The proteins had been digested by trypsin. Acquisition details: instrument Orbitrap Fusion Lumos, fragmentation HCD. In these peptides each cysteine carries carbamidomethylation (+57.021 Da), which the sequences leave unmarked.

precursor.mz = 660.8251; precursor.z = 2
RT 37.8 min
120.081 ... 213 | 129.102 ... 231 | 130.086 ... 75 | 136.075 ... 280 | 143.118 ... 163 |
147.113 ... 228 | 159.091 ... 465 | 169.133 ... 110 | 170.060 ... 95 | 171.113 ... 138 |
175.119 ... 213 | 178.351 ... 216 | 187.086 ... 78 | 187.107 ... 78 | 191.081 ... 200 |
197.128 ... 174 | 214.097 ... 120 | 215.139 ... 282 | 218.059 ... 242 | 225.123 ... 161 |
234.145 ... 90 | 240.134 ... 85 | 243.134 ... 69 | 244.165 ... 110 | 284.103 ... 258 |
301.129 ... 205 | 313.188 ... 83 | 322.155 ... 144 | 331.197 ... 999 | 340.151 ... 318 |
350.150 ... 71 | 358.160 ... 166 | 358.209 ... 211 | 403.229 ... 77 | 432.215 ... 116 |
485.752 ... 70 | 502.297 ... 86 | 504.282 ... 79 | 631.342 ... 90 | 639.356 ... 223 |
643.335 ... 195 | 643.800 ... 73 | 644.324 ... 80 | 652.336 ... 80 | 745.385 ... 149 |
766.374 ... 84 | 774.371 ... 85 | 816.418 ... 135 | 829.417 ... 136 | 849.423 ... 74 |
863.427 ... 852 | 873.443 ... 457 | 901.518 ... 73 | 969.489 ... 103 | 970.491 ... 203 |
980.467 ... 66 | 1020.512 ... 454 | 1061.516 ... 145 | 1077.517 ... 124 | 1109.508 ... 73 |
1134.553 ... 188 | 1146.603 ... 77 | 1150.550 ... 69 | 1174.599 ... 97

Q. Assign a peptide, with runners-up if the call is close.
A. WNFGANEVVER
Posterior probability: 90%

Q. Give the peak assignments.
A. 120.081 is imm(F) | 159.091 is imm(W) | 175.119 is y1 | 284.103 is b2-17 | 301.129 is b2 | 403.229 is y3 | 502.297 is y4 | 631.342 is y5 | 745.385 is y6 | 816.418 is y7 | 873.443 is y8 | 1020.512 is y9 | 1134.553 is y10

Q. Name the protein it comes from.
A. Tyrosine aminotransferase (TAT, Q9LVY1), residues 9 to 19; number of other genes with the same peptide: 1.